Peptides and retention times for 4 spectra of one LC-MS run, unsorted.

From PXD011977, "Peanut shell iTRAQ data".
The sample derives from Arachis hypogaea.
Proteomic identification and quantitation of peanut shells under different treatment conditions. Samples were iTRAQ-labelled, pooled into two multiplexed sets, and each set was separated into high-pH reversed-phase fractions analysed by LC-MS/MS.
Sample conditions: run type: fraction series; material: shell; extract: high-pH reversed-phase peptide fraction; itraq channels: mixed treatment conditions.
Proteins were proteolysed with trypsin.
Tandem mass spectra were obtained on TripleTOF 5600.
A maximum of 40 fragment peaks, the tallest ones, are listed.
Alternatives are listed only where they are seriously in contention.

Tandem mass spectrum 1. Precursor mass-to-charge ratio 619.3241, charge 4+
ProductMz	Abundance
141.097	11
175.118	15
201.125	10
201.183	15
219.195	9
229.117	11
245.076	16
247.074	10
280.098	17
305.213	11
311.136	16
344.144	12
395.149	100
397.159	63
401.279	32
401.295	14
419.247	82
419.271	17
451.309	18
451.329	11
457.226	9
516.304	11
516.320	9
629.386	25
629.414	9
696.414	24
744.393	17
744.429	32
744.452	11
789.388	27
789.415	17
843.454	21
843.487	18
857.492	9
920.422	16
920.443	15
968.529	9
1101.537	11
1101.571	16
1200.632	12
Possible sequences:
1. (+304.21)-NPSADMLLQVDELDLDLIR, probability 0.99
Peak identities: 175.12: y1, 401.30: y3, 516.32: y4, 629.39: y5, 744.43: y6, 857.49: y7, 1101.57: y9, 1200.63: y10, 843.45: y14++, 419.25: b1, 516.30: b2, 789.42: b5, 920.44: b6, 968.53: y8-H2O, 344.14: internal VDE, 457.23: internal VDEL, 305.21: whole tag
Eluted at 56.5 min

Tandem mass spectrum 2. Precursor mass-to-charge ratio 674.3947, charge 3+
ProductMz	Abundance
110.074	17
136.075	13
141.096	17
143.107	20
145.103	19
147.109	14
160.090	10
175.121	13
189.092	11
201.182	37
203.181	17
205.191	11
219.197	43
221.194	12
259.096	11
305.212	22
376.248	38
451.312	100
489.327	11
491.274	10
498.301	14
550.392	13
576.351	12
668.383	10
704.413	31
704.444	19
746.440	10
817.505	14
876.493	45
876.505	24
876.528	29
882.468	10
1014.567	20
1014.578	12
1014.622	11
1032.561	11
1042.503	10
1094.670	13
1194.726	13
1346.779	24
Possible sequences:
1. (+304.21)-AISQLQSLPGGDVK(+304.21), probability 0.99
Peak identities: 451.31: y1, 550.39: y2, 876.51: y6, 376.25: b1, 489.33: b2, 704.41: b4, 817.51: b5, 1014.58: b7-H2O, 668.38: parent-H2O+++, 305.21: whole tag
Eluted at 23.0 min

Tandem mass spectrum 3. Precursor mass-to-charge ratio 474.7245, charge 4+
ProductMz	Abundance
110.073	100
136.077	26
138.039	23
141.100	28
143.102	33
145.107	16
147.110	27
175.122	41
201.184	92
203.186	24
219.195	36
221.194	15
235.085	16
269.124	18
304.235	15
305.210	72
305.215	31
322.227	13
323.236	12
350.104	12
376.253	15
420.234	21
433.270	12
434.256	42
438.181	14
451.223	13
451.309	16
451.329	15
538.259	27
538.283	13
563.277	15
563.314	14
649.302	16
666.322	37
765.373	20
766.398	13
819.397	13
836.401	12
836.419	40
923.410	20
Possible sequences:
1. (+304.21)-EEMDNHAVQSFER, probability 0.99
Peak identities: 175.12: y1, 451.22: y3, 538.26: y4, 666.32: y5, 836.42: y7, 434.26: b1, 923.41: b5, 649.30: y5-NH3, 819.40: y7-NH3, 110.07: immonium H, 305.22: whole tag
Eluted at 11.4 min

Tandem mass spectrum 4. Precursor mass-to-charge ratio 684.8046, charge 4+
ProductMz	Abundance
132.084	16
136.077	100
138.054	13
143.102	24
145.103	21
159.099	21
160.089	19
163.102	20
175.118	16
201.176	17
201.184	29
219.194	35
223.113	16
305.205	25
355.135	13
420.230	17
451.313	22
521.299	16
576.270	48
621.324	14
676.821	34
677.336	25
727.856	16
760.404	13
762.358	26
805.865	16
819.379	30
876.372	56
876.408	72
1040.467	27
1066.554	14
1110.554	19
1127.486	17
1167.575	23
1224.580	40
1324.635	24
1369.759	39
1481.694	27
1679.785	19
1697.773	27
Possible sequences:
1. (+304.21)-GGAGRDEYGGQEESYGGWNESAR, probability 0.99
Peak identities: 175.12: y1, 576.27: y5, 762.36: y6, 819.38: y7, 876.41: y8, 1110.55: b8, 1167.58: b9, 1224.58: b10, 676.82: b11++, 1481.69: b12, 805.87: b13++, 1697.77: b14, 1679.79: b14-H2O, 136.08: immonium Y
Eluted at 11.4 min